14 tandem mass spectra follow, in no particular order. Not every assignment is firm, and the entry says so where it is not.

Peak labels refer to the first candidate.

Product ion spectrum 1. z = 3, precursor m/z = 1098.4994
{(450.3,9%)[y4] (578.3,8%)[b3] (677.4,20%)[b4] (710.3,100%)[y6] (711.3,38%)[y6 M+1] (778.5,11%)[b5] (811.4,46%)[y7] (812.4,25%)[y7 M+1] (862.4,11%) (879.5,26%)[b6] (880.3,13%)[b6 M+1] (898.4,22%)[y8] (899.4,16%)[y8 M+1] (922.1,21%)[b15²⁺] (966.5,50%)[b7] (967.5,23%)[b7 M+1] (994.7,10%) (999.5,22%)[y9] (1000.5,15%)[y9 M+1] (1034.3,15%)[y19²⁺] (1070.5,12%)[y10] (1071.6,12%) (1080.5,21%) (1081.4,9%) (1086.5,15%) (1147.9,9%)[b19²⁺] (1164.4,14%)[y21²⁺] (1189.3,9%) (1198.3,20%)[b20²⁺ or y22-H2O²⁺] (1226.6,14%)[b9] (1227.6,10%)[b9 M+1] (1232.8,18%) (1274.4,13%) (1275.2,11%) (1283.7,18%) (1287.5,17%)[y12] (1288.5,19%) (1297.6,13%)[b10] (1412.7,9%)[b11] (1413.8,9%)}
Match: (tmtpro)-SADVTTSPYADTQNSYGC(cam)ATSTPYSTSR at M+1 (0.50) / (tmtpro)-SADVTTSPYADTQN(deam)SYGC(cam)ATSTPYSTSR (0.25) / (tmtpro)-SADVTTSPYADTQ(deam)NSYGC(cam)ATSTPYSTSR (0.05)
From protein: Hamartin (TSC1, Q92574)
Observed mass: 3292.476 Da (M+1 peak)

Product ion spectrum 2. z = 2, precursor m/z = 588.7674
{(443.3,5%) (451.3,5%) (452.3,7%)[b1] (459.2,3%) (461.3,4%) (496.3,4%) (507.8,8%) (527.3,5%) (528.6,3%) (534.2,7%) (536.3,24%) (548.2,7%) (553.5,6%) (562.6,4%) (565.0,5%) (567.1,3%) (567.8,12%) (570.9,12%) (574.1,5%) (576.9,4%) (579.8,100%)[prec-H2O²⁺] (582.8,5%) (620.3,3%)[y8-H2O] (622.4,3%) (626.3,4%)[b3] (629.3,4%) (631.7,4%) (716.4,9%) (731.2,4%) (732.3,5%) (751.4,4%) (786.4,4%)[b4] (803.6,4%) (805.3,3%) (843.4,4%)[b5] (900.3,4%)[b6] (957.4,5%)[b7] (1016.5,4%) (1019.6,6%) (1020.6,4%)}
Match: (tmtpro)-FSSC(cam)GGGGGS (0.85)
Theoretical neutral mass: 1175.5202 Da
Matched intensity: 41%
From protein: Keratin, type II cytoskeletal 1 (KRT1, P04264)
Observed mass: 1175.520 Da

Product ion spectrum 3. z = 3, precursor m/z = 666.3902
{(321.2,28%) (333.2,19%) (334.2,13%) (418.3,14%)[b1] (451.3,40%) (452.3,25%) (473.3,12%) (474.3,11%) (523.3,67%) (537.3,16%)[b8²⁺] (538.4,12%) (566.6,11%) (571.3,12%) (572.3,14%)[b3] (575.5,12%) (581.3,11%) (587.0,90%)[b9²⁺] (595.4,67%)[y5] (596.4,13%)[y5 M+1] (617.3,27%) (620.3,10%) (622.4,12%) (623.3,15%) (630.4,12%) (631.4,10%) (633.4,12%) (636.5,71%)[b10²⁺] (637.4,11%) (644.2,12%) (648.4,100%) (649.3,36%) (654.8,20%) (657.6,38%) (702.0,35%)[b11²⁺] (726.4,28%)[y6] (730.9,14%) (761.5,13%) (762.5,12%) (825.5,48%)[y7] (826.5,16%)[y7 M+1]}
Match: (tmtpro)-LGPQASSQVVMPPLVR(me) (0.35)
Observed mass: 1996.149 Da

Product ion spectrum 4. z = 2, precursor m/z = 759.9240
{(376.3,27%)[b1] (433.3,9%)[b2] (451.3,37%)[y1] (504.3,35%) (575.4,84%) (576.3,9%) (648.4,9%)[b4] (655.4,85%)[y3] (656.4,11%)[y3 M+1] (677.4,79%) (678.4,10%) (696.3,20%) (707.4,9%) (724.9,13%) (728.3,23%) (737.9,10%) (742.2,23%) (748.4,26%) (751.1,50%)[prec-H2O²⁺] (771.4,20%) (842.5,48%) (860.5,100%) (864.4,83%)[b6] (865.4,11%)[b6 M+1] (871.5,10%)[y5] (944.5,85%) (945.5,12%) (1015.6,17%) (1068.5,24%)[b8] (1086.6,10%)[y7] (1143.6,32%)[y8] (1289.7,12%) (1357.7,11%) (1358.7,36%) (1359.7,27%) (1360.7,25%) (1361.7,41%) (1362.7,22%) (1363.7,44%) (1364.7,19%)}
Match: (tmtpro)-AGTNTDGFK(tmtpro) (0.98)
Theoretical neutral mass: 1517.8335 Da
Matched intensity: 32%
From protein: Fatty acid synthase (FASN, P49327)
Observed mass: 1517.833 Da

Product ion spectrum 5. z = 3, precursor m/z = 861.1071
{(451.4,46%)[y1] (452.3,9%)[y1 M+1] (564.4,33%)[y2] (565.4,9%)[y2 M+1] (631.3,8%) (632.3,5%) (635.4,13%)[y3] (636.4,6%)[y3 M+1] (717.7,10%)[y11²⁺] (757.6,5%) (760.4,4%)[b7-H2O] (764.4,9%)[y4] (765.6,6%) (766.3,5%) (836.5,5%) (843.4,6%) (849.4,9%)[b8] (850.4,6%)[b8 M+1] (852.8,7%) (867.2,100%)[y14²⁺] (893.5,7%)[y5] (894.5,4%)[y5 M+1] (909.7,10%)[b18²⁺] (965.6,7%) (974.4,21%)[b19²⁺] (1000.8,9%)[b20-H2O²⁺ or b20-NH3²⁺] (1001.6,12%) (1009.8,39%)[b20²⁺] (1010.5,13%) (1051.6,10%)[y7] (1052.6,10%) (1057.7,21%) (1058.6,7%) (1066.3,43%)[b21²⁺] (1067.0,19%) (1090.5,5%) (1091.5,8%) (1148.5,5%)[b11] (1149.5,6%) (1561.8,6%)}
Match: VHELQGNAPSDPDAVSAEEALK(tmtpro) (0.90)
Theoretical neutral mass: 2580.2992 Da
Matched intensity: 72%
From protein: Elongator complex protein 1 (ELP1, O95163)
Observed mass: 2580.299 Da

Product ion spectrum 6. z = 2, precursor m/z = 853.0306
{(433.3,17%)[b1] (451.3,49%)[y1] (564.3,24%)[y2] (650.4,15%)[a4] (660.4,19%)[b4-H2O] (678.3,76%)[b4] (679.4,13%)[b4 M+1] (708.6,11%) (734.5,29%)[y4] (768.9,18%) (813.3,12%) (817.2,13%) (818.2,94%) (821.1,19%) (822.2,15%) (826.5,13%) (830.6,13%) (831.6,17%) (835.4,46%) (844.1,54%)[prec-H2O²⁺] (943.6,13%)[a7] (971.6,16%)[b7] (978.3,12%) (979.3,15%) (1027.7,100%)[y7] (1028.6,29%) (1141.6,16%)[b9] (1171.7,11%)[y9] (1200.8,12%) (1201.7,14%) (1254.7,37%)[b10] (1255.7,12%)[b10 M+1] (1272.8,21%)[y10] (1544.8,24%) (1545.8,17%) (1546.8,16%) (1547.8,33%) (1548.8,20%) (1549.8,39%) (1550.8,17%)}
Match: (tmtpro)-QTGSPPVGLIK(tmtpro) (0.99)
Theoretical neutral mass: 1704.0431 Da
Matched intensity: 50%
From protein: Ataxin-2-like protein (ATXN2L, Q8WWM7)
Observed mass: 1704.047 Da

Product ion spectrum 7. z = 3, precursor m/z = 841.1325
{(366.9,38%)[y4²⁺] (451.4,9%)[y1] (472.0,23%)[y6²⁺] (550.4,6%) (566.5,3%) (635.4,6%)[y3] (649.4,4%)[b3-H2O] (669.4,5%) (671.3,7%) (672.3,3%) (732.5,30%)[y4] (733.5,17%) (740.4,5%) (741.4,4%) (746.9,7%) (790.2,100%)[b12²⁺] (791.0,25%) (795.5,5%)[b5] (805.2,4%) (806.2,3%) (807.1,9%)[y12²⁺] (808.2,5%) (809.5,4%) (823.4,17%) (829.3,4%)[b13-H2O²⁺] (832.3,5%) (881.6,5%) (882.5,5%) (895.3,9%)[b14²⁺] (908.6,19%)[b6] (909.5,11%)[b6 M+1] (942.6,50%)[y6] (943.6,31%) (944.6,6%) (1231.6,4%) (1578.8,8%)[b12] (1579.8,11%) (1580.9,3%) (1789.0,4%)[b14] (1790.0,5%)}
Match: (tmtpro)-SQFGALPADC(cam)NIPLPPSK(tmtpro) at M+1 (0.90)
Theoretical neutral mass: 2519.3703 Da
Matched intensity: 63%
From protein: Protein diaphanous homolog 3 (DIAPH3, Q9NSV4)
Observed mass: 2520.376 Da (M+1 peak)

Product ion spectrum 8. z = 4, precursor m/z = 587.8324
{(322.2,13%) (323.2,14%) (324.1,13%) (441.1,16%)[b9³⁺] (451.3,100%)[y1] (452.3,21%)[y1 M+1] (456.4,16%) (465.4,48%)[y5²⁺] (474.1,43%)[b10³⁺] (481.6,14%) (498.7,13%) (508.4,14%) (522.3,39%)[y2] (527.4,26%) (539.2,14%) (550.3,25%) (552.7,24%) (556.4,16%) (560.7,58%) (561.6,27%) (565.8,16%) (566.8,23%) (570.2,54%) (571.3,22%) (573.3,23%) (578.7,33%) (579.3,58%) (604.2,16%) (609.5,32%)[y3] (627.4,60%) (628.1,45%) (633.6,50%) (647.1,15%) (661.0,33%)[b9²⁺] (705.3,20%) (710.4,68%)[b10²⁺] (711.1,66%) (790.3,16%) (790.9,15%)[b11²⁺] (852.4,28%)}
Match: K(tmtpro)AHEILPNLVC(cam)C(cam)SAK(tmtpro) (0.80) / (tmtpro)-KAHEILPNLVC(cam)C(cam)SAK(tmtpro) (0.10)
Localization is not certain.
From protein: T-complex protein 1 subunit theta (CCT8, P50990)
Observed mass: 2347.300 Da

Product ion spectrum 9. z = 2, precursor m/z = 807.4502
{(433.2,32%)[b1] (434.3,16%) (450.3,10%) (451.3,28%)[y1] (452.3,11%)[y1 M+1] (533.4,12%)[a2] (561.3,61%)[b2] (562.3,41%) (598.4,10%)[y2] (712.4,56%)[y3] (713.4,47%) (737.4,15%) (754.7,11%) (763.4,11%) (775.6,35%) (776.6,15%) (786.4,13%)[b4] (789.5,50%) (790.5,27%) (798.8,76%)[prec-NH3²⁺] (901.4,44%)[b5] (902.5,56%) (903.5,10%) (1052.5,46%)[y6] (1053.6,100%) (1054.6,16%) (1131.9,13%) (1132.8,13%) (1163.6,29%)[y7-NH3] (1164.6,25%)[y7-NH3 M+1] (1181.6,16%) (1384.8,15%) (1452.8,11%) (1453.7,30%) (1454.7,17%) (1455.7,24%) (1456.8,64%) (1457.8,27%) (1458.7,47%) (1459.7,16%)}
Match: (tmtpro)-QQPQDNFK(tmtpro) at M+1 (0.95)
Theoretical neutral mass: 1611.8866 Da
Matched intensity: 37%
From protein: Selenocysteine insertion sequence-binding protein 2 (SECISBP2, Q96T21)
Observed mass: 1612.886 Da (M+1 peak)

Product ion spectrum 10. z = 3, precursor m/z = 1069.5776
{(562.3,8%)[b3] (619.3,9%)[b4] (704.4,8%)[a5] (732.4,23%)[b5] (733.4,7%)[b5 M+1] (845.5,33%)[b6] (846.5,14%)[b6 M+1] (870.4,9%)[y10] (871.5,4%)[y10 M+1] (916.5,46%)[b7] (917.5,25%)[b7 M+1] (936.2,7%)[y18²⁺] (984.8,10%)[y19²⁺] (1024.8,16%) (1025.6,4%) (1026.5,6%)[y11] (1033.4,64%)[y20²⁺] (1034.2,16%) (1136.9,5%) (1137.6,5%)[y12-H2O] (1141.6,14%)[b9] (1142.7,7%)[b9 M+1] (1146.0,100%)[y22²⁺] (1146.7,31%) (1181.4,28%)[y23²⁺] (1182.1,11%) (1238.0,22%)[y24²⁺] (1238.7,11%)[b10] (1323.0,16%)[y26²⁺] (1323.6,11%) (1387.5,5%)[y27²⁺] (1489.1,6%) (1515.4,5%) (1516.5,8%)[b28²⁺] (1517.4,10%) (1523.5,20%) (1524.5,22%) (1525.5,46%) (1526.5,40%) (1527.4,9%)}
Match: (tmtpro)-GAEGILAPQPPPPQQHQERPGAAAIGSAR at M+1 (0.90)
Theoretical neutral mass: 3204.7077 Da
Matched intensity: 66%
From protein: Ataxin-2-like protein (ATXN2L, Q8WWM7)
Observed mass: 3205.711 Da (M+1 peak)

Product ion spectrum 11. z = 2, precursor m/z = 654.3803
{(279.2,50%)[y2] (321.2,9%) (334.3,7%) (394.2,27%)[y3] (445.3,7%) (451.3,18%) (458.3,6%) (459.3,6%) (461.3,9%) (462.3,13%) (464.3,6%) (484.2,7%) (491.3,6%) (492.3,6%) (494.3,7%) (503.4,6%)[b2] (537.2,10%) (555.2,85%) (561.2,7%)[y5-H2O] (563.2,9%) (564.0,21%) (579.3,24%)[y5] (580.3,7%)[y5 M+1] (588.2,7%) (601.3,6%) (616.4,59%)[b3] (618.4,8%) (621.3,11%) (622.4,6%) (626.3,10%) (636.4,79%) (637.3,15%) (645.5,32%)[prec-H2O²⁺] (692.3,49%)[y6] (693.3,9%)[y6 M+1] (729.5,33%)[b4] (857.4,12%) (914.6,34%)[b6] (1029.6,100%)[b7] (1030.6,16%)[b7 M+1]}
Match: (tmtpro)-VVILGQDPY (0.98)
Theoretical neutral mass: 1306.7457 Da
Matched intensity: 54%
From protein: Uracil-DNA glycosylase (UNG, P13051)
Observed mass: 1306.746 Da

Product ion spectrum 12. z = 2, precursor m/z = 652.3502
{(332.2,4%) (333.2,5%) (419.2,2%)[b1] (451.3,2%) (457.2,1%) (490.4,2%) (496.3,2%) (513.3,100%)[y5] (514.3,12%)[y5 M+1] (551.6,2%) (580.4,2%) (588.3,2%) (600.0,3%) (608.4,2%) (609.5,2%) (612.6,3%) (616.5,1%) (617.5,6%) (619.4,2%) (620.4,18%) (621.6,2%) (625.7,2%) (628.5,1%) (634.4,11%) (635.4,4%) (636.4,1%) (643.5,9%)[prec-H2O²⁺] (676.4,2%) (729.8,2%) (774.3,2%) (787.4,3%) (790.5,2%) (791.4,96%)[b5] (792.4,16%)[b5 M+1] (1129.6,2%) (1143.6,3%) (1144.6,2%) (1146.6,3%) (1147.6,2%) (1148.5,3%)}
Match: (tmtpro)-NAGEDPGLAR (0.99)
Theoretical neutral mass: 1302.6853 Da
Matched intensity: 69%
From protein: Dermcidin (DCD, P81605)
Observed mass: 1302.686 Da

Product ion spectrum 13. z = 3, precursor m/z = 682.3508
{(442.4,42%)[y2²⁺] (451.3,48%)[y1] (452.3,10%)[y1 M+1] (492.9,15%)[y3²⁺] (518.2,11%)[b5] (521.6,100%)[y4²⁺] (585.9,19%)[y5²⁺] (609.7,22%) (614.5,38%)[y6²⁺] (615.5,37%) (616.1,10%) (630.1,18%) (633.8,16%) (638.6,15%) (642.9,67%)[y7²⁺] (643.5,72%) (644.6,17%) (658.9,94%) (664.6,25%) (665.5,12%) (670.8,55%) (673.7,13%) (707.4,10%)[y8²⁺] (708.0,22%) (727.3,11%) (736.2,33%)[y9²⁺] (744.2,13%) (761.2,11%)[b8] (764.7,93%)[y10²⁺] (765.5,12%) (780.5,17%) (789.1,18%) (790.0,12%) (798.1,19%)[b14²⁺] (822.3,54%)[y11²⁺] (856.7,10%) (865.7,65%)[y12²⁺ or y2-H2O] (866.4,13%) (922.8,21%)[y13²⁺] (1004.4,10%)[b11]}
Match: NSNSDGGEGGEGTK(tmtpro)K(tmtpro) (0.99)
Theoretical neutral mass: 2044.0318 Da
Matched intensity: 56%
From protein: ADP-ribosylation factor GTPase-activating protein 1 (ARFGAP1, Q8N6T3)
Observed mass: 2044.031 Da

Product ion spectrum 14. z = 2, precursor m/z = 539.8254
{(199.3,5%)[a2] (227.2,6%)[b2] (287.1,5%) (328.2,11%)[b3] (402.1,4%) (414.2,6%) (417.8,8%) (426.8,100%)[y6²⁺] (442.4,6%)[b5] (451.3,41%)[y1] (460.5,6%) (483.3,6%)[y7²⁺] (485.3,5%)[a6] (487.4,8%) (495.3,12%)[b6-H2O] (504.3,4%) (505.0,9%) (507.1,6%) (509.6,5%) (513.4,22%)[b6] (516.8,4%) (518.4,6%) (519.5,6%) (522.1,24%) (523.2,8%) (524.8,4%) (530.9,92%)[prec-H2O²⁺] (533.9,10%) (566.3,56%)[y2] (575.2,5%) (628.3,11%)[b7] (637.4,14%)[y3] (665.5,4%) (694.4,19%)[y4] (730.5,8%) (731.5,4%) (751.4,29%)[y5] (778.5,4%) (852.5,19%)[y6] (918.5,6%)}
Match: ILTGGADK(tmtpro) (0.99)
Theoretical neutral mass: 1077.6355 Da
Matched intensity: 75%
From protein: Pre-mRNA-processing factor 19 (PRPF19, Q9UMS4)
Observed mass: 1077.636 Da

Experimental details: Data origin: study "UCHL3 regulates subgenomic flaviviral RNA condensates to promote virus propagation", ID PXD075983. Taxonomy: Homo sapiens. Sample details: strain: HEK293; material: streptavidin pulldown of cell lysate; extract: biotinylated proteins (BASU proximity labelling, streptavidin enrichment); mixed conditions: ZIKV sfRNA-BoxB or control RNA motif, Zika virus or mock infection. Digested with trypsin. The fragmentation method was CID, and the measurements were made on Q Exactive HF. Fragment masses are of low resolution, good to about 0.5 m/z.